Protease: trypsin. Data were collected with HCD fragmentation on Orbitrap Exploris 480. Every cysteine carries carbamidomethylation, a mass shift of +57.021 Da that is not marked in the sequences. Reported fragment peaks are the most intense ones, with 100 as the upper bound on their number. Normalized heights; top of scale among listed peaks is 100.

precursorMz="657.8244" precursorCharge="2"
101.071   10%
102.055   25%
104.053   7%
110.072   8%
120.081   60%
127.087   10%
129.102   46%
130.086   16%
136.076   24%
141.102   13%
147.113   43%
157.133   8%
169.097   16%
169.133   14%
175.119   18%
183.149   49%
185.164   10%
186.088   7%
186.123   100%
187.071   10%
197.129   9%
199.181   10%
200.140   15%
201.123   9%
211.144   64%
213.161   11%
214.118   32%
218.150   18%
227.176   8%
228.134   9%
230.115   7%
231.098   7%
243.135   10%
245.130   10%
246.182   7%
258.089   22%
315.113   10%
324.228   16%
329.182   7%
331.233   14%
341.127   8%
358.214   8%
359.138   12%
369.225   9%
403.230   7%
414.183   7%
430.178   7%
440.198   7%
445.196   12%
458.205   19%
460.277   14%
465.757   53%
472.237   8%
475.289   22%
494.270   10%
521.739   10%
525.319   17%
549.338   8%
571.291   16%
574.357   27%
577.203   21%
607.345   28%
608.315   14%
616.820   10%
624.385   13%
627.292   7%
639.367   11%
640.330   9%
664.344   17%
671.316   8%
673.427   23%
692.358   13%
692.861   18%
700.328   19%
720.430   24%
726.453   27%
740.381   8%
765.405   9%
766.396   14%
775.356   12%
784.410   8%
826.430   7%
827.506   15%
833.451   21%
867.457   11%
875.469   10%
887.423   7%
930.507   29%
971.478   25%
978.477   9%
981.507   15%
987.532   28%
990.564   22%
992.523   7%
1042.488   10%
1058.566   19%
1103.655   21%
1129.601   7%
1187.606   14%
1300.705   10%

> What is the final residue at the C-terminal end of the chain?
Lysine, i.e. K.

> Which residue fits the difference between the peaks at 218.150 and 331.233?
The gap amounts to 113.083; the matching residue is leucine or isoleucine (L/I) at residue mass 113.084.

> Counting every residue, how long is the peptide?
The peptide has 11 residues.

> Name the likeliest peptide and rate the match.
* EGFNM[Oxidation]LFELAK (99%)

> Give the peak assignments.
  102.055 a1
  104.053 imm(M)
  120.081 imm(F)
  129.102 y1-H2O
  130.086 y1-NH3
  147.113 y1
  187.071 b2
  200.140 y2-H2O
  201.123 y2-NH3
  218.150 y2
  331.233 y3
  430.178 b4-H2O
  460.277 y4
  577.203 b5-H2O
  607.345 y5
  720.430 y6
  867.457 y7
  981.507 y8
Probable co-eluting peptide: NVPCTVIEAGPCVVTQVK, 3+, precursor 657.67. Ions: b2 214.118, y2 246.182, y4 475.289, y5 574.357, b6 671.316, y6 673.427, y7 833.451, y8 930.507, y9 987.532, y10 1058.566, y11 1187.606